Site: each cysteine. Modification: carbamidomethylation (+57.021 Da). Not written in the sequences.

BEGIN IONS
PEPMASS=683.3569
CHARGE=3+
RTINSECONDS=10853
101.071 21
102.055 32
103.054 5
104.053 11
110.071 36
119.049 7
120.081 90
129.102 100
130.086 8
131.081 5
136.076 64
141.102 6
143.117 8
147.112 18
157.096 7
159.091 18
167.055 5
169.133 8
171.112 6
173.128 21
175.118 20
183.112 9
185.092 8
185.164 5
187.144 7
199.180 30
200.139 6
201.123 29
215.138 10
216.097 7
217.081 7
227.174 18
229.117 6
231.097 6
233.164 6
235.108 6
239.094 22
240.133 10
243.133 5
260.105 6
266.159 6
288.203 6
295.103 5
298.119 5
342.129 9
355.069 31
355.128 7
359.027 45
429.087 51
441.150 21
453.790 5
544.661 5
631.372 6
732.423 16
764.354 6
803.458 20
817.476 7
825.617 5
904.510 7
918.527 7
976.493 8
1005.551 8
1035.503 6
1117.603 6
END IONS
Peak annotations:
147.11 → y1 +K
631.37 → y6
732.42 → y7 +T
803.46 → y8 +A
904.51 → y9 +T
1005.55 → y10 +T
129.10 → y1-H2O
130.09 → y1-NH3
101.07 → a1
200.14 → a2
102.06 → imm E
Possible identities:
1. QVETEEAGVVTTATASVNLK picked at isotope +1	strong
Modifications: none
Elemental formula: C86H147N23O34
Monoisotopic mass: 2046.0481 Da
Source protein: PC4 and SFRS1-interacting protein (PSIP1, O75475)
Position in protein: 156-175
Species: Homo sapiens
Observed mass: 2047.049 Da (M+1 peak)
Order taken from the database: Q1-V10, A15-L19

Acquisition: In terms of species, the sample is from Homo sapiens. Protease: trypsin. Dissociation method: HCD.